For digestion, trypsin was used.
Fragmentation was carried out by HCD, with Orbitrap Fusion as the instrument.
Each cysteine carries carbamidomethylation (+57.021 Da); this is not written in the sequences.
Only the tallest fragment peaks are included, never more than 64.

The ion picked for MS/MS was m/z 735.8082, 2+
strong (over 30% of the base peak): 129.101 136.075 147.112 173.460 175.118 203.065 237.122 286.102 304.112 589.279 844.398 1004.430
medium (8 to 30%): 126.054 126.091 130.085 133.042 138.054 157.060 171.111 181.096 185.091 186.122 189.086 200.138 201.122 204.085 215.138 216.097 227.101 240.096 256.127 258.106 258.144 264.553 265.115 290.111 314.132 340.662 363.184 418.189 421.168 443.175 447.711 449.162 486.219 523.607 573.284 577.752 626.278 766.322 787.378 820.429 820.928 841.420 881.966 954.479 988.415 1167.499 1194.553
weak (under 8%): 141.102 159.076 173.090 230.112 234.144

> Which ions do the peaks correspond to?
147.112 y1
363.184 y3
589.279 y5
787.378 y7
844.398 y8
1004.430 y9
1167.499 y10
203.065 b2
304.112 b3
129.101 y1-H2O
130.085 y1-NH3
258.144 y2-H2O
286.102 b3-H2O
449.162 b4-H2O
256.127 int GPT
314.132 int PES
443.175 int PESE
133.042 immonium C(cam)
136.075 immonium Y

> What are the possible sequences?
1. SDTYCGPTPESEK, confident

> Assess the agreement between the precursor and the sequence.
The expected m/z is 735.8063, making the error +2.6 ppm.

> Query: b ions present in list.
b2 and b3.

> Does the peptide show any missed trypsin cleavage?
No missed sites.